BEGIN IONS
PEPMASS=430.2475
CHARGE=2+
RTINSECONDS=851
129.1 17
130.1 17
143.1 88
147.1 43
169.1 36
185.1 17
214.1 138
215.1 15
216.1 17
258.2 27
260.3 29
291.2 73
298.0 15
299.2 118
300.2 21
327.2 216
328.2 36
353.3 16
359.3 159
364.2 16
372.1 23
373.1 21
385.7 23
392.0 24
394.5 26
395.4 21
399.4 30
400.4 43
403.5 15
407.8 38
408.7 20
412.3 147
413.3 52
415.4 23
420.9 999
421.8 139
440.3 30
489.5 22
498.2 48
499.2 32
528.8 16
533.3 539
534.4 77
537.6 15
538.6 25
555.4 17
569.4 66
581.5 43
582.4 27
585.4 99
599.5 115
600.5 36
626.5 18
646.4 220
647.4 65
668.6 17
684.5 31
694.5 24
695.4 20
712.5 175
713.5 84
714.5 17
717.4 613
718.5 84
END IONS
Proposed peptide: AAAIIEGSK, confident
PTMs: none; Elemental formula: C37H66N10O13; Precursor error: -0.7 ppm; Matched intensity: 69%; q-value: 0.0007; Neutral mass: 858.480 Da; Residues the ladder does not order: G7-S8
Matched peaks: b2 at 143.1, y1 at 147.1, b3 at 214.1, y3 at 291.2, a4 at 299.2, b4 at 327.2, y7^2 at 359.3, a5 at 412.3, p-H2O^2 at 420.9, b5 at 440.3, y5 at 533.3, y5 M+1 at 534.4, b6 at 569.4, y6 at 646.4, y6 M+1 at 647.4, y7 at 717.4, y7 M+1 at 718.5

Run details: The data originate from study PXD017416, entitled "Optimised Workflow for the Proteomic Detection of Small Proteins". Material from Bacillus subtilis subsp. subtilis str. 168 was analysed. The sample: strain: 168 trp+; material: cells (intracellular proteins); extract: Lys-C digest; method: LTQ Orbitrap Elite, CID. Fragmentation = CID. MS2 resolution: low (0.5 m/z tolerance).